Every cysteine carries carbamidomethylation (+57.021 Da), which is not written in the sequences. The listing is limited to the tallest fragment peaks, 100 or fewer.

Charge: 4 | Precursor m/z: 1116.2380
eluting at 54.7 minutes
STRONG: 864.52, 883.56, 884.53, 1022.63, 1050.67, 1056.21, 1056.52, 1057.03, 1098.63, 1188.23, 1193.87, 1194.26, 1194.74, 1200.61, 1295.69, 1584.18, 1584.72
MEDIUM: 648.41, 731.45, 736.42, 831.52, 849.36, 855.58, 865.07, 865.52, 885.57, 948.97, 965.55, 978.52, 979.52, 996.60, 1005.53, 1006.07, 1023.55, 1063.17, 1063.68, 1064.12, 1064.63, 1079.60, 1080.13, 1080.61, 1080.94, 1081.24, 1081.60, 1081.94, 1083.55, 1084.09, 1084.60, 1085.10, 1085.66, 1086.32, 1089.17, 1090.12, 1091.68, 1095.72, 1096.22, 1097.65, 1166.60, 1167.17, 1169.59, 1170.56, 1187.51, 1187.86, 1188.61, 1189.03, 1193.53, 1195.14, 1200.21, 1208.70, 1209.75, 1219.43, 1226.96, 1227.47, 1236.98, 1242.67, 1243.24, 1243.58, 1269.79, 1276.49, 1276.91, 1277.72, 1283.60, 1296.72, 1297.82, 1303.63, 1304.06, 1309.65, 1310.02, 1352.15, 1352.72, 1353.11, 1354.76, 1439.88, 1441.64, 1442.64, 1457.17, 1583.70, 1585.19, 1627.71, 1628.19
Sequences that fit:
#1 DVRVPCGVPDISPSACDAIDCCHDGQSCYFGTGATVQCTK as its M+1 isotope (medium)
#2 DVRVPCGVPDISPSACDAIDCCHDGQ[Deamidated]SCYFGTGATVQCTK (very low)
Neutral mass: 4460.923 Da (M+1 peak)
Assignments, taking the likeliest candidate:
- b12^2+, 648.41
- y6, 736.42
- y8, 864.52
- b8, 883.56
- b8 13C, 884.53
- b18^2+, 948.97
- y9, 965.55
- y10-NH3 or b19^2+, 1005.53
- y10, 1022.63
- y10 13C, 1023.55
- y28^3+, 1056.52
- b20^2+, 1063.17
- y11, 1169.59
- y11 13C, 1170.56
- y32^3+, 1193.87
- b11, 1208.70
- b11 13C, 1209.75
- b12-H2O, 1277.72
- b12, 1295.69
- b12 13C, 1296.72
- b26^2+, 1441.64
- y28^2+, 1583.70

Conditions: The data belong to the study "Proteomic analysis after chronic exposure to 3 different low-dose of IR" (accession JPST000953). Recorded for this sample: organism: Oryzias latipes; material: whole body. The protease here was trypsin. Fragment m/z values are accurate only to about 0.5.